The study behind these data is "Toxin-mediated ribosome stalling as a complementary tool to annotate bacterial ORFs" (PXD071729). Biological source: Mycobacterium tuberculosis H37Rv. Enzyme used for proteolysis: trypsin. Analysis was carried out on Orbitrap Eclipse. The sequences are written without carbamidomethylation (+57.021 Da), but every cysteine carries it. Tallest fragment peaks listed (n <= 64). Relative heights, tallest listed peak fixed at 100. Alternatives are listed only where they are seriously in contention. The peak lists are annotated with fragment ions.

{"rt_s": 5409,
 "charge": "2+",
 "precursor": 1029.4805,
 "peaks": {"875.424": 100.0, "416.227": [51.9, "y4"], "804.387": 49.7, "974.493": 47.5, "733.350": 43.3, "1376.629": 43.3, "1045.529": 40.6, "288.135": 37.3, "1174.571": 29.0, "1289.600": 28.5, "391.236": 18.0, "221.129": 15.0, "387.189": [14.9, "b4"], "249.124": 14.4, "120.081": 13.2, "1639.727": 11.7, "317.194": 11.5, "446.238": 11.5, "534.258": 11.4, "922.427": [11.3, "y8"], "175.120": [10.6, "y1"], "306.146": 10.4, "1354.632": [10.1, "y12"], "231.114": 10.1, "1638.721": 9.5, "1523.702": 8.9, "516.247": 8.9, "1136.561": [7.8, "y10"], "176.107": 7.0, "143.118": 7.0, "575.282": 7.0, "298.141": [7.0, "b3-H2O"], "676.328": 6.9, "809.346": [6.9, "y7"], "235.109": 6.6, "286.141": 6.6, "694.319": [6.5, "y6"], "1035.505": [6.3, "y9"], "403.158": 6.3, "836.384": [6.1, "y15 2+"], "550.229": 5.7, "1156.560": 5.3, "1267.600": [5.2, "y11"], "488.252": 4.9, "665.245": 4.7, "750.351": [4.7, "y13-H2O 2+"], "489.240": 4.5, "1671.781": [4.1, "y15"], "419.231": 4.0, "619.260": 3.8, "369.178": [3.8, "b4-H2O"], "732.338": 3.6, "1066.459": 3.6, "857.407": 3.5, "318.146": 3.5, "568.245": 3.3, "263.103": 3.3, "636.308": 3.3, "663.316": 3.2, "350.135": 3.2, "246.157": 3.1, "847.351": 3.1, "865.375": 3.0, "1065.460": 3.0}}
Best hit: VSEAPGYSMTIIDYDPGSR [high]
Precursor error: +2.6 ppm
Intensity explained: 18%
Taxon: Mycobacterium tuberculosis
Neutral mass: 2056.946 Da
Further peaks fit a co-eluting peptide: FTGIDFSDEAVAAGTEEAAR, charge 2, m/z 1028.98; its peaks: 246.157 is y2, 249.124 is b2, 306.146 is b3, 317.194 is y3, 419.231 is b4, 446.238 is y4, 534.258 is b5, 575.282 is y5, 676.328 is y6, 733.350 is y7, 804.387 is y8, 875.424 is y9, 974.493 is y10, 1045.529 is y11, 1174.571 is y12, 1289.600 is y13, 1376.629 is y14, 1523.702 is y15, 1638.721 is y16